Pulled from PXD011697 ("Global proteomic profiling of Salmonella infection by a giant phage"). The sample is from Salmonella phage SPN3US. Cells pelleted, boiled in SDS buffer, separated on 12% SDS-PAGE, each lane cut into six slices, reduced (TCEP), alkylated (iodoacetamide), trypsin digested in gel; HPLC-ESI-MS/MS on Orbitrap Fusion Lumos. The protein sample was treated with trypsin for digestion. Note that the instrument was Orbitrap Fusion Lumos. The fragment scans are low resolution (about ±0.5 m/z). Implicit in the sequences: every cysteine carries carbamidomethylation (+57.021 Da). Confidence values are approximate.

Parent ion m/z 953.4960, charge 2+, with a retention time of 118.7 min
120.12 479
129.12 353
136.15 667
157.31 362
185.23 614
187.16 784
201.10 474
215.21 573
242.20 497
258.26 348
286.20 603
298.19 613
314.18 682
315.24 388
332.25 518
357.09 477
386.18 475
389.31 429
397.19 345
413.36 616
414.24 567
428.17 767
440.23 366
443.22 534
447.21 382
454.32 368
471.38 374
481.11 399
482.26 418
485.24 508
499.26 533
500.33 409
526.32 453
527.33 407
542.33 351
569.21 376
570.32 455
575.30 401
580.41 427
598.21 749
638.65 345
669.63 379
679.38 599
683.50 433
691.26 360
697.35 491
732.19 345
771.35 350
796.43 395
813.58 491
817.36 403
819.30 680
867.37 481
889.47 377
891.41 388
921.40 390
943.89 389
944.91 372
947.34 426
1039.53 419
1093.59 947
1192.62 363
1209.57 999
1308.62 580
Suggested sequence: ALGADAVVGIDIDYETVGK - 0.90
Elemental formula: C84H136N20O30; Monoisotopic mass: 1904.9731 Da; Matched intensity: 25%; Order not fixed by the main ion series: A1-L2, A4-D5, G9-I10, D11-K19
Annotated peaks: [(129.12, "y1-H2O"), (136.15, "imm. Y"), (185.23, "b2"), (242.20, "b3"), (428.17, "b5"), (499.26, "b6"), (598.21, "b7"), (679.38, "b8-H2O"), (697.35, "b8"), (867.37, "b10"), (1039.53, "y9"), (1209.57, "y11"), (1308.62, "y12")]